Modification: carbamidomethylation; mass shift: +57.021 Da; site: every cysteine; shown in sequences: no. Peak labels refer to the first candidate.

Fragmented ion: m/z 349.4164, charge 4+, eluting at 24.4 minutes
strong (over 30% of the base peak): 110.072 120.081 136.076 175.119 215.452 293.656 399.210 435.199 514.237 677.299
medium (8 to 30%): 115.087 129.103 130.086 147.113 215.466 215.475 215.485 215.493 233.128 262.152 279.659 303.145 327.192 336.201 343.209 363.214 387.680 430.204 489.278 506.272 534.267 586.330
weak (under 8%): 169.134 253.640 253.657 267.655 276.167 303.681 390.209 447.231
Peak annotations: imm. H at 110.072, imm. Y at 136.076, y1 at 175.119, y2 at 262.152, b2-17 at 303.145, y6^2 at 387.680, y3 at 399.210, b3 at 435.199, a4 at 506.272, y4 at 514.237, b4 at 534.267, y5 at 677.299
What it could be:
#1 YRDVSPYDHSR: very high
Modified residues: none; Monoisotopic mass: 1393.6375 Da; Error: -0.7 ppm; Matched intensity: 43%; Backbone bonds with an ion: 8 of 10; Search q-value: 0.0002; Stretches of unproven order: Y1-D3

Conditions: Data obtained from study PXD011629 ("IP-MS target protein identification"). Sample conditions: material: SDS-PAGE gel band of immunoprecipitate; treatment: immunoprecipitation with monoclonal antibody; extract: antibody pull-down, in-gel digest. The digestion used trypsin. Fragmentation by HCD.